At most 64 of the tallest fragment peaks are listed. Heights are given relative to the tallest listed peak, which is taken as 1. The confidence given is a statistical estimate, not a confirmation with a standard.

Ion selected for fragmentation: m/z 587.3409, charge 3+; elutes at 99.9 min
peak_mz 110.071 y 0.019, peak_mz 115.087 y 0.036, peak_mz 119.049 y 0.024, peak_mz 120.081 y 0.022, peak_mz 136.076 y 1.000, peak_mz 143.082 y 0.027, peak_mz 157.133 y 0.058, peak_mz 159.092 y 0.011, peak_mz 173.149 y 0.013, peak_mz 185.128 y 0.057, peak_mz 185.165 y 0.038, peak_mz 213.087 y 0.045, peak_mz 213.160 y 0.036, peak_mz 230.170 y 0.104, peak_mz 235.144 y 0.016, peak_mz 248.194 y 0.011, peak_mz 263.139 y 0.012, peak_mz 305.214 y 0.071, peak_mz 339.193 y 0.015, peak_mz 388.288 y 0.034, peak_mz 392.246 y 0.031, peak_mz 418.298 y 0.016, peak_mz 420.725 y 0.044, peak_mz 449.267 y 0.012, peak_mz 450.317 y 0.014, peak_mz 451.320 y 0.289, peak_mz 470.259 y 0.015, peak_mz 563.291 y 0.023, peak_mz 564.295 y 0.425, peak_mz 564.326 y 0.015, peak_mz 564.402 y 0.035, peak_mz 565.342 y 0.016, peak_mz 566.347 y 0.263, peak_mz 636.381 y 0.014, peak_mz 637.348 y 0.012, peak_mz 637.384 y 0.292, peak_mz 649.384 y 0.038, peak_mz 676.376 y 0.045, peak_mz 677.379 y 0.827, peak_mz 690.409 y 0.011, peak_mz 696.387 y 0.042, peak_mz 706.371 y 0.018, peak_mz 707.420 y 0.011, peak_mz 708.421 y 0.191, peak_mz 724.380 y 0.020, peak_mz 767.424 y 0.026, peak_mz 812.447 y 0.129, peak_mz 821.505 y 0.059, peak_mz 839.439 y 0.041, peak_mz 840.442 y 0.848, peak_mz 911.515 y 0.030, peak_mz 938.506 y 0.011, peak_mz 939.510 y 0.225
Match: [TMTpro]-SGDLYVLAADK[TMTpro]
Posterior probability: 0.99
Chemical formula: C67[13C]14H132N14[15N]4O24; Monoisotopic mass: 1759.0013 Da; Error: -0.2 ppm; Explained intensity: 88%; Cleavages seen: 10 of 10; From protein: Isoleucine--tRNA ligase, mitochondrial (IARS2, Q9NSE4); Organism: Homo sapiens; Neutral mass: 1759.001 Da
Peaks accounted for: 451.320 y1 | 566.347 y2 | 637.384 y3 | 708.421 y4 | 821.505 y5 | 392.246 b1 | 449.267 b2 | 564.295 b3 | 677.379 b4 | 840.442 b5 | 939.510 b6 | 690.409 y4-H2O | 676.376 y10-NH3++ | 649.384 a4 | 812.447 a5 | 911.515 a6 | 115.087 int(AA-CO) | 143.082 int(AA) | 157.133 int(LA-CO) | 185.128 int(LA) | 185.165 int(VL-CO) | 213.160 int(VL) | 235.144 int(YV-CO) | 263.139 int(YV) | 136.076 immonium Y | 305.214 tag ion

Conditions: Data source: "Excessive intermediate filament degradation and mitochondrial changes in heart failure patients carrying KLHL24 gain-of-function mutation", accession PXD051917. Sample from Homo sapiens. For digestion, trypsin was used. Instrument and fragmentation method: Orbitrap Exploris 480, HCD.